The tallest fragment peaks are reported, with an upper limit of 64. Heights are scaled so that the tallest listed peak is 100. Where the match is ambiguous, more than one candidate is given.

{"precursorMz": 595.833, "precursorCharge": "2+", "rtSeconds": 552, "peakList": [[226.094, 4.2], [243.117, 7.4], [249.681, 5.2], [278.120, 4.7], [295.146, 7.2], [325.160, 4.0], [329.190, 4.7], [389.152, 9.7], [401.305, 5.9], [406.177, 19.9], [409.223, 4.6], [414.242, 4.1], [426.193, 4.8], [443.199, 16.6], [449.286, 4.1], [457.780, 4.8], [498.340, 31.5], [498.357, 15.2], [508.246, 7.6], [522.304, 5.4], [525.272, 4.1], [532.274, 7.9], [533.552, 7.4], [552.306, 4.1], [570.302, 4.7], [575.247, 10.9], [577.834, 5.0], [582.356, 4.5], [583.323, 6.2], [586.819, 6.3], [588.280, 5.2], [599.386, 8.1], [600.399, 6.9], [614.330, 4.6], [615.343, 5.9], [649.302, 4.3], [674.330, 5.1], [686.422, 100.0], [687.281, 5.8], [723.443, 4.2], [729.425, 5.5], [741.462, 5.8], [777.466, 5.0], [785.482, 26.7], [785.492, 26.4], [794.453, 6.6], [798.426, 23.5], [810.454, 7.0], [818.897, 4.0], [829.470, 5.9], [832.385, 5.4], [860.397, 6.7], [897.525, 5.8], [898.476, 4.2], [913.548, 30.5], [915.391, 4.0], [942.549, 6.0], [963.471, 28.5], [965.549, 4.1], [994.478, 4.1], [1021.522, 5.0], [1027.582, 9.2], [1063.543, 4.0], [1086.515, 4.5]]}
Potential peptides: unknown
Neutral mass: 1189.651 Da

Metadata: Protease used: trypsin.